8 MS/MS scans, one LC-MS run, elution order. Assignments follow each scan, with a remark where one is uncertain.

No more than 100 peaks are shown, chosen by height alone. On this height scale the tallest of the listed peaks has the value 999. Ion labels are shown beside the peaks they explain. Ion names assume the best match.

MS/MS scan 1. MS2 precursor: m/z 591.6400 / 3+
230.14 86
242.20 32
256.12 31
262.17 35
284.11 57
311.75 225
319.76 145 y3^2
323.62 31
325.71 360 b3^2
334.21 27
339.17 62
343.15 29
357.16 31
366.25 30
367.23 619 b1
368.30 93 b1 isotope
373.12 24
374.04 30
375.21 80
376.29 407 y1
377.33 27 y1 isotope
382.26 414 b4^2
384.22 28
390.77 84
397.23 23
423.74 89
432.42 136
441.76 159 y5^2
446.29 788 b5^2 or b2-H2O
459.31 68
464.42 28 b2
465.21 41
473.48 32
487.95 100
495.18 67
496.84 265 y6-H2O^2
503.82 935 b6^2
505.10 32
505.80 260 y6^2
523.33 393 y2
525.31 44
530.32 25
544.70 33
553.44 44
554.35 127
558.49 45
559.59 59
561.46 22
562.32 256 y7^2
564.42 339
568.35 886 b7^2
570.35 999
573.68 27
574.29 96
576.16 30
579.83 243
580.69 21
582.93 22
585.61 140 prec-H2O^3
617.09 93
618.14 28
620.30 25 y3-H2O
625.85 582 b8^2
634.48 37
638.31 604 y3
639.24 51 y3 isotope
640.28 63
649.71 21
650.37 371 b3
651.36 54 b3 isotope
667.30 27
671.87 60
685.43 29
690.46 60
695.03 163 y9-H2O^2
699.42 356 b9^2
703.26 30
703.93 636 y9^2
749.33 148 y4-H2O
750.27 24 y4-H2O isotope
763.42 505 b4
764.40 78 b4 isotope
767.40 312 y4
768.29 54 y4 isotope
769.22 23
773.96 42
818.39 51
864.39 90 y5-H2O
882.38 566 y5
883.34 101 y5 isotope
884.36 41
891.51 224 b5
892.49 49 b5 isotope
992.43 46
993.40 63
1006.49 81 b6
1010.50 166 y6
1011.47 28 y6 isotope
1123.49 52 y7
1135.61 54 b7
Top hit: [TMT6plex]-HPWLQDEDM[Oxidation]K[TMT6plex], 0.99
Chemical formula: C73[13C]8H123N17[15N]2O23S
Calculated monoisotopic mass: 1771.8969 Da
Intensity explained: 72%
Order not fixed by the main ion series: none

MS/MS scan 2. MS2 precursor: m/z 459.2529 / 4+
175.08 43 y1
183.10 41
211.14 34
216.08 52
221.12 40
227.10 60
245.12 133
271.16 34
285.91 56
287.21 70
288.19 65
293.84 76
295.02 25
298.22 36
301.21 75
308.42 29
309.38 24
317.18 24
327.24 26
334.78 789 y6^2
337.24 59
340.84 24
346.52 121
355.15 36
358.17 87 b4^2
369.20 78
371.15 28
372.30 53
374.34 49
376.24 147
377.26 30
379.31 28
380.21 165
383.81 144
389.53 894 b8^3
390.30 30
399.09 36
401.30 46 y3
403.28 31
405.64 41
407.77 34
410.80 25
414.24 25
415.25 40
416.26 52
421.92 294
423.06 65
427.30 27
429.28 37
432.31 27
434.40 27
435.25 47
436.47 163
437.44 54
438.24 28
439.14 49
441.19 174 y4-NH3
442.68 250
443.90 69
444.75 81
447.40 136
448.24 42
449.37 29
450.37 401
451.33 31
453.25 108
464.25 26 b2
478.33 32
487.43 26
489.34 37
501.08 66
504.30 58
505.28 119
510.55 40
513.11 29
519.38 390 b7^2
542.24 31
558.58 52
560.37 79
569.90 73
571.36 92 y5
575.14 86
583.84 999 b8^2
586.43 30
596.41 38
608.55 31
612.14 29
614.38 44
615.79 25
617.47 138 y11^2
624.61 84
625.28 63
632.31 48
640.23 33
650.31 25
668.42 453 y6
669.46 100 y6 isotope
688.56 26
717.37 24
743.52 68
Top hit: [TMT6plex]-FSHNGQHEPLGLLR, 0.99
Chemical formula: C79[13C]4H129N24[15N]O22
Calculated monoisotopic mass: 1832.9849 Da
Intensity explained: 44%
Order not fixed by the main ion series: F1-S2, G5-H7, L10-G11

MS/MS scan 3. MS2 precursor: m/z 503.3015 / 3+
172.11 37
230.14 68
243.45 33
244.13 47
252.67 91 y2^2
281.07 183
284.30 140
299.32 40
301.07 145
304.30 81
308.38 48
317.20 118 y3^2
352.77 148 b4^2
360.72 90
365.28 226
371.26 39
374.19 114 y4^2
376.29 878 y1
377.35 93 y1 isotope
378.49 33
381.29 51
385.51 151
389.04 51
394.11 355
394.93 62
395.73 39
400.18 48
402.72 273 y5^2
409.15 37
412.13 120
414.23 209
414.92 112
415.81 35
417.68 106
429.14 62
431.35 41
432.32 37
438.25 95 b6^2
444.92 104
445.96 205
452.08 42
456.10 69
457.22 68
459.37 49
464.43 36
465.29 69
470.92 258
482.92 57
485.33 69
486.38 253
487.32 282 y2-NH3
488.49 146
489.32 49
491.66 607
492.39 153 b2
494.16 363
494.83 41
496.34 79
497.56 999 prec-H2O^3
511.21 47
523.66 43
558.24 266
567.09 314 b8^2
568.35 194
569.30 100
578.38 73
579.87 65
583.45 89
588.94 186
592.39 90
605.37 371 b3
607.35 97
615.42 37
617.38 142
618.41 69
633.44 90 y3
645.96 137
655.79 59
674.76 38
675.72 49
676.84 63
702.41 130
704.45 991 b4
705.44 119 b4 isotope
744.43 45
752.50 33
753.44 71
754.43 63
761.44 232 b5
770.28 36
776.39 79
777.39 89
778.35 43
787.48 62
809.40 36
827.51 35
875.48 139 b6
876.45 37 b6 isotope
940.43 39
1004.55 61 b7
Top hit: [TMT6plex]-VYLVGNEQK[TMT6plex], 0.99
Chemical formula: C63[13C]8H116N14[15N]2O19
Calculated monoisotopic mass: 1506.8812 Da
Intensity explained: 41%
Order not fixed by the main ion series: V1-Y2

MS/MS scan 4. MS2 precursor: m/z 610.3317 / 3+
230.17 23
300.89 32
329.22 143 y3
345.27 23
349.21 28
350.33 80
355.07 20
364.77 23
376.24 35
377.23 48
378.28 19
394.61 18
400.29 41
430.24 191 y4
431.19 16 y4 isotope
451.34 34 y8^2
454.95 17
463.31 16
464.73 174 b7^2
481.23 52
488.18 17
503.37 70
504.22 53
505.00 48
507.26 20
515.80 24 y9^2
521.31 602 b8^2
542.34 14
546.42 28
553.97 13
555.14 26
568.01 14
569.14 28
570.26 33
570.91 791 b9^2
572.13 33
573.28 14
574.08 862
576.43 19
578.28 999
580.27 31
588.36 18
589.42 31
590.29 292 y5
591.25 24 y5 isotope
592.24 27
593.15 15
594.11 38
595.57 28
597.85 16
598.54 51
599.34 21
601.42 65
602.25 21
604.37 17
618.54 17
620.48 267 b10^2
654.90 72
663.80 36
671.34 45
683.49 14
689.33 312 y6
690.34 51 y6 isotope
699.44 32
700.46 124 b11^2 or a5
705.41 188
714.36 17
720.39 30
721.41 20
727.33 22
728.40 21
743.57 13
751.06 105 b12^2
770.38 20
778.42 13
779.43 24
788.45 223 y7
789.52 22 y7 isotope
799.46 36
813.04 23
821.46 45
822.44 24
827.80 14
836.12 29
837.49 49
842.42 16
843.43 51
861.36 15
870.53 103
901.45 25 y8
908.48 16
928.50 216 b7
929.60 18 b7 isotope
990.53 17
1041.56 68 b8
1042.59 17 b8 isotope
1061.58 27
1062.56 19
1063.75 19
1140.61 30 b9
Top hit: [TMT6plex]-ALQEGAEIVVC[Carbamidomethyl]TPGR, 0.99
Chemical formula: C75[13C]4H134N21[15N]O25S
Calculated monoisotopic mass: 1827.9716 Da
Intensity explained: 47%
Order not fixed by the main ion series: A1-A6, P13-R15

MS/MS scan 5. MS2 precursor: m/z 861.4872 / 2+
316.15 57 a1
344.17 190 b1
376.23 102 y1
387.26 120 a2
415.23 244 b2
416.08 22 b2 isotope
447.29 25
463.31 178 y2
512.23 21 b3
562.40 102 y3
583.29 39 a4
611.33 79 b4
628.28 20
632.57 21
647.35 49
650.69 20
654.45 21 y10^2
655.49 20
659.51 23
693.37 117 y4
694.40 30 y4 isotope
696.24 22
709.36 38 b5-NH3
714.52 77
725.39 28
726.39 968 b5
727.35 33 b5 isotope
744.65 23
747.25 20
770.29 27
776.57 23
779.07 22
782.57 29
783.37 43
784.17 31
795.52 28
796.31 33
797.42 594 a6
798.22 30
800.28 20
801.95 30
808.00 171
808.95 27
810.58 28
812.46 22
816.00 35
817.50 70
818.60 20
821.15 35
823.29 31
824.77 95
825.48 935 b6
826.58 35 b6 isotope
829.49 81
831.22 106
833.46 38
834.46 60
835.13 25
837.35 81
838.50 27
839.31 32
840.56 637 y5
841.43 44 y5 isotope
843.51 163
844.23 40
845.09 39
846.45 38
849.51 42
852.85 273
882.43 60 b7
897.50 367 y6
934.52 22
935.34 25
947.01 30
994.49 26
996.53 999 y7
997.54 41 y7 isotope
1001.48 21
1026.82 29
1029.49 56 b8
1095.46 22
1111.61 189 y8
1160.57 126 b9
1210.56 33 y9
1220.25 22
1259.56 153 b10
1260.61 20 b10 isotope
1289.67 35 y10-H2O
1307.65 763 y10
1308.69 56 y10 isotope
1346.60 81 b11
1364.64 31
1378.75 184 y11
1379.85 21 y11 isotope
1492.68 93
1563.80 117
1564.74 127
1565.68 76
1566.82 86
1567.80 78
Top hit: [TMT6plex]-NAPVDVGFMVSK[TMT6plex], 0.99
Chemical formula: C72[13C]8H130N16[15N]2O21S
Calculated monoisotopic mass: 1720.9588 Da
Intensity explained: 72%
Order not fixed by the main ion series: none

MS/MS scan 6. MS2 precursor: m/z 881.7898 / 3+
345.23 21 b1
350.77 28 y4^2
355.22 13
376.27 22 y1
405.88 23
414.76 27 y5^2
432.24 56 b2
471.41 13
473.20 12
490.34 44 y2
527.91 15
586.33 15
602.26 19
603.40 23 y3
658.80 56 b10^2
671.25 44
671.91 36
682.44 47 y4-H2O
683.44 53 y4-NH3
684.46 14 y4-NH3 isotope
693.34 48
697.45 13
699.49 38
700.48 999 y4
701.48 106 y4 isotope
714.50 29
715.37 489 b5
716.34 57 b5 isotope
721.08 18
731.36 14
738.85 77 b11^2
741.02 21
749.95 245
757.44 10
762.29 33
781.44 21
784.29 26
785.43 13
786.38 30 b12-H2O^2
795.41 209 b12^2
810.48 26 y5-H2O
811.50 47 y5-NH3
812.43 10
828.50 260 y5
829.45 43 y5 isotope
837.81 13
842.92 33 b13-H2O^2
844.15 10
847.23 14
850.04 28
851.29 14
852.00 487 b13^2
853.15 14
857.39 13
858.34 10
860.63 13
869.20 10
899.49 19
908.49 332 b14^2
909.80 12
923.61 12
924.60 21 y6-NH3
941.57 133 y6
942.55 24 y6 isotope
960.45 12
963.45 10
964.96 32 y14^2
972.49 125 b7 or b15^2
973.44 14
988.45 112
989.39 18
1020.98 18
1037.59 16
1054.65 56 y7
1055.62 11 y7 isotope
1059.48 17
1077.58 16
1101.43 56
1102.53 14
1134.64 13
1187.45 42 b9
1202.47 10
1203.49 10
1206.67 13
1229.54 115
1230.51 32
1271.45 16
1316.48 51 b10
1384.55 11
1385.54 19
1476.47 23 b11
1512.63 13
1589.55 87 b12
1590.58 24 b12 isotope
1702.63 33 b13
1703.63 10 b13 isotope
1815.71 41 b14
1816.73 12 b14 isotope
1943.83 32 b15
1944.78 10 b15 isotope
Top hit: [TMT6plex]-DSPGEPC[Carbamidomethyl]SQEC[Carbamidomethyl]IILQPLNK[TMT6plex], 0.99
Chemical formula: C107[13C]8H189N27[15N]2O37S2
Calculated monoisotopic mass: 2642.3450 Da
Intensity explained: 75%
Order not fixed by the main ion series: P3-E5, P6-Q9

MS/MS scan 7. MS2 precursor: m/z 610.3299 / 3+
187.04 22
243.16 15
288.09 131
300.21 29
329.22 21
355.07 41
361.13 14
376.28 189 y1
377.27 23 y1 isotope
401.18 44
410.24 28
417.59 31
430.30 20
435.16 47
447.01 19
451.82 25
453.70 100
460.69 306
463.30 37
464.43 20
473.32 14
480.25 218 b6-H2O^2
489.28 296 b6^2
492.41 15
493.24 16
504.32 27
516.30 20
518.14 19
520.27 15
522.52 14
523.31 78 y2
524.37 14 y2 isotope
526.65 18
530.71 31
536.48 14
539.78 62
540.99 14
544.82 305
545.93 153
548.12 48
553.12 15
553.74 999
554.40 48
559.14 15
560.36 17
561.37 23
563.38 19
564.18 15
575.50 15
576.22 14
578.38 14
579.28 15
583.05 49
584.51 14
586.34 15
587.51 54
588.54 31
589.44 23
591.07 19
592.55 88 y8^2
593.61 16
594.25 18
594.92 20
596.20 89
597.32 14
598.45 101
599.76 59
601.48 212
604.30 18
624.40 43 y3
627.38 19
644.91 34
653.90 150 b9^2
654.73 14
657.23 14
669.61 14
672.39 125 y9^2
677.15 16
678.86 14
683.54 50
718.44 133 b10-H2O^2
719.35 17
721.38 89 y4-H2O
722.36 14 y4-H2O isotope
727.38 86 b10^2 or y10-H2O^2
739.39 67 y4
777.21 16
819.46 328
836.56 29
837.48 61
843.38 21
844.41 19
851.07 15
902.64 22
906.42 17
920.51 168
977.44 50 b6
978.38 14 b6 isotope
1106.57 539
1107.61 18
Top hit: [TMT6plex]-QQC[Carbamidomethyl]LM[Oxidation]ALDTFK[TMT6plex], 0.90
Chemical formula: C74[13C]8H135N17[15N]2O23S2
Calculated monoisotopic mass: 1827.9629 Da
Intensity explained: 25%
Order not fixed by the main ion series: Q1-Q2, L4-A6

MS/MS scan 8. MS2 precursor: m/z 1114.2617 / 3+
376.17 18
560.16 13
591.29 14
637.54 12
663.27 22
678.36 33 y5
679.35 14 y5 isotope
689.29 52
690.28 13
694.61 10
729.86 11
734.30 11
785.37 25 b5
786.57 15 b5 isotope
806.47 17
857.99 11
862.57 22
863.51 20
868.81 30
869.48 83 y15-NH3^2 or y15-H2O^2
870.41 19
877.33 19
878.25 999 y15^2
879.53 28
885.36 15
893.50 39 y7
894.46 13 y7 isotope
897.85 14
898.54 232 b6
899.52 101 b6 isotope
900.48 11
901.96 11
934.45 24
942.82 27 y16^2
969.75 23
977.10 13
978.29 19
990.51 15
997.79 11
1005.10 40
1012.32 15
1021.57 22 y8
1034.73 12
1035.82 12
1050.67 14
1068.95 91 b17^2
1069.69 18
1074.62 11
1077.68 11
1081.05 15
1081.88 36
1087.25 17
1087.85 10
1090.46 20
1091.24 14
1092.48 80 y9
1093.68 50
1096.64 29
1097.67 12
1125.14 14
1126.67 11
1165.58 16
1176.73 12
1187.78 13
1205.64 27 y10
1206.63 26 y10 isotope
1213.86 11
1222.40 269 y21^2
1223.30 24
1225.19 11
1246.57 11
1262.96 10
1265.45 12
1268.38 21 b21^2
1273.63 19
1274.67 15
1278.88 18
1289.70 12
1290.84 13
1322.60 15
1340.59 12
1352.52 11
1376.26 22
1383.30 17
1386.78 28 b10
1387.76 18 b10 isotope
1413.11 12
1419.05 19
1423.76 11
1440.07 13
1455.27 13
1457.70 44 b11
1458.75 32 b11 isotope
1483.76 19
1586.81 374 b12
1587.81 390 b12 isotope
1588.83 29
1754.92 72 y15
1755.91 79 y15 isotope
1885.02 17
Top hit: [TMT6plex]-IQENALPMM[Oxidation]LAEPPQNLIAQSQSGTGK[TMT6plex], 0.80 or [TMT6plex]-IQENALPM[Oxidation]MLAEPPQNLIAQSQSGTGK[TMT6plex], 0.20

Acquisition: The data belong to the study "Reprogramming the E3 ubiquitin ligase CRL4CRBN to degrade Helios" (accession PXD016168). The analysed material came from Homo sapiens. Recorded for this sample: run type: fraction series; strain: Jurkat; material: cells; health: T-cell acute lymphoblastic leukemia cell line; time: 4 hours; tmt channels: vehicle (DMSO) x3, ALV1 1 µM, ALV2 1 µM; fraction: 2. Enzymatic digestion was performed using trypsin. Tandem mass spectra were obtained on Orbitrap Fusion Lumos by means of CID fragmentation. The fragment scans are low resolution (about ±0.5 m/z).